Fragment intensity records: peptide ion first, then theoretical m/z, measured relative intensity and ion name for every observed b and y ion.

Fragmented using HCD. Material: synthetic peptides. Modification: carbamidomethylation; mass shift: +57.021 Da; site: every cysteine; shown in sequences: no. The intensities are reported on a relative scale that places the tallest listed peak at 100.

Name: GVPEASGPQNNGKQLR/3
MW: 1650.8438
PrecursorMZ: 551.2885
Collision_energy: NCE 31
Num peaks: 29
157.097 8 b2
175.119 7 y1
254.150 1 b3
288.203 4 y2
301.193 2 y5^2
358.214 3 y6^2
415.236 2 y7^2
416.262 10 y3
454.230 1 b5
479.265 1 y8^2
527.791 22 y9^2
541.262 1 b6
544.357 2 y4
556.302 35 y10^2
599.818 46 y11^2
601.378 10 y5
618.802 1 b13^2
635.337 100 y12^2
682.831 3 b14^2
699.858 51 y13^2
715.421 8 y6
739.373 2 b15^2
748.384 39 y14^2
829.464 11 y7
957.522 2 y8
1054.575 4 y9
1111.597 3 y10
1198.629 2 y11
1269.666 2 y12

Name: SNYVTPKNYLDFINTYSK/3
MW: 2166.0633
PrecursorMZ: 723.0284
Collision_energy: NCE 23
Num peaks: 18
202.082 100 b2
365.146 80 b3
397.208 7 y3
464.214 30 b4
534.261 9 b9^2
612.299 44 y5
648.317 24 b11^2
725.383 49 y6
801.912 63 y13^2
852.436 94 y14^2
872.451 32 y7
901.970 63 y15^2
904.452 7 b8
983.501 66 y16^2
987.478 91 y8
1067.516 31 b9
1100.562 19 y9
1295.627 9 b11

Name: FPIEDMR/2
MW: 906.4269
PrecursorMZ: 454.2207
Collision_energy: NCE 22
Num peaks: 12
175.119 3 y1
245.128 13 b2
306.159 18 y2
332.160 4 y5^2
358.213 3 b3
380.687 100 y6^2
421.186 3 y3
487.255 1 b4
550.229 18 y4
602.282 11 b5
663.313 35 y5
760.366 16 y6

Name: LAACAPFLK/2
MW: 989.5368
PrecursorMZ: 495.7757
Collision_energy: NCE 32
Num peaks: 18
147.113 12 y1
185.128 100 b2
252.663 1 y4^2
256.166 11 b3
260.197 17 y2
368.197 17 y6^2
403.715 8 y7^2
407.265 6 y3
416.196 2 b4
439.234 2 y8^2
487.233 1 b5
504.318 99 y4
575.355 51 y5
584.286 1 b6
731.354 3 b7
735.386 43 y6
806.423 92 y7
877.460 47 y8

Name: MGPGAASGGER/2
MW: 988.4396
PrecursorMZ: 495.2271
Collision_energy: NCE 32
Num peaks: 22
175.119 3 y1
189.069 4 b2
253.122 1 y5^2
286.122 3 b3
288.640 1 y6^2
304.162 1 y2
324.159 1 y7^2
343.143 2 b4
352.670 1 y8^2
361.183 1 y3
401.196 100 y9^2
414.181 3 b5
418.204 9 y4
429.707 16 y10^2
485.218 1 b6
505.237 27 y5
572.250 1 b7
576.274 42 y6
647.311 20 y7
704.332 42 y8
801.385 10 y9
858.406 15 y10

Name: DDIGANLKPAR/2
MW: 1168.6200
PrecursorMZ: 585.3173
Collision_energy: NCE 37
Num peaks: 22
175.119 26 y1
231.061 34 b2
246.156 4 y2
292.698 2 y5^2
343.209 100 y3
344.145 12 b3
349.719 15 y6^2
385.238 14 y7^2
401.167 16 b4
413.748 44 y8^2
470.290 23 y9^2
471.304 46 y4
472.204 6 b5
527.804 3 y10^2
584.388 26 y5
586.247 3 b6
698.431 37 y6
699.331 1 b7
769.468 21 y7
826.489 93 y8
924.479 1 b9
939.573 6 y9

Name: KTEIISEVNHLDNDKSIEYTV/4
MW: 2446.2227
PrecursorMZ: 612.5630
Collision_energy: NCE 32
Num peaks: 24
110.071 14 Imm-H
118.086 100 y1
219.134 59 y2
230.150 7 b2
359.193 5 b3
401.221 4 b7^2
472.277 19 b4
576.306 15 b10^2
585.361 15 b5
632.848 10 b11^2
689.352 18 b18^3
690.362 16 b12^2
743.706 11 b19^3
747.383 8 b13^2
777.389 5 b20^3
801.435 9 b7
804.897 45 b14^2
868.944 13 b15^2
900.504 8 b8
912.460 5 b16^2
954.478 5 y8
969.002 5 b17^2
1014.547 9 b9
1033.524 9 b18^2

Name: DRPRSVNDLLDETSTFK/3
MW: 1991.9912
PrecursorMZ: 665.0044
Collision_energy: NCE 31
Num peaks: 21
147.113 57 y1
272.135 6 b2
294.181 31 y2
413.220 20 b7^2
470.733 100 b8^2
470.735 100 y8^2
482.261 16 y4
583.817 13 b10^2
612.321 14 b5
641.331 56 b11^2
705.852 34 b12^2
712.351 19 y6
756.376 21 b13^2
799.892 13 b14^2
850.416 40 b15^2
861.439 15 y15^2
923.950 22 b16^2
940.460 25 b8
940.462 25 y8
1053.544 33 b9
1053.546 33 y9

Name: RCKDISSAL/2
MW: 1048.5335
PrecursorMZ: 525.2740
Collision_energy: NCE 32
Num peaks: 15
132.102 52 y1
203.139 67 y2
280.634 15 b4^2
290.171 12 y3
317.139 12 b2
337.176 13 b5^2
380.692 11 b6^2
424.208 25 b7^2
445.234 25 b3
459.727 51 b8^2
560.261 100 b4
673.345 58 b5
760.377 66 b6
847.409 27 b7
918.446 38 b8

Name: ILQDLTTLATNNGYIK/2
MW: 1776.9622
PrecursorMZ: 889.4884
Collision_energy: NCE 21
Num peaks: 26
147.113 7 y1
227.175 9 b2
260.197 9 y2
355.234 10 b3
423.260 3 y3
470.261 18 b4
480.282 2 y4
583.345 17 b5
594.325 7 y5
684.393 9 b6
708.367 13 y6
776.404 26 y14^2
785.440 9 b7
809.415 41 y7
832.946 3 y15^2
880.452 100 y8
898.524 14 b8
969.562 10 b9
993.536 28 y9
1070.609 4 b10
1094.584 37 y10
1195.632 48 y11
1308.716 9 y12
1355.717 3 b13
1423.743 19 y13
1518.780 2 b14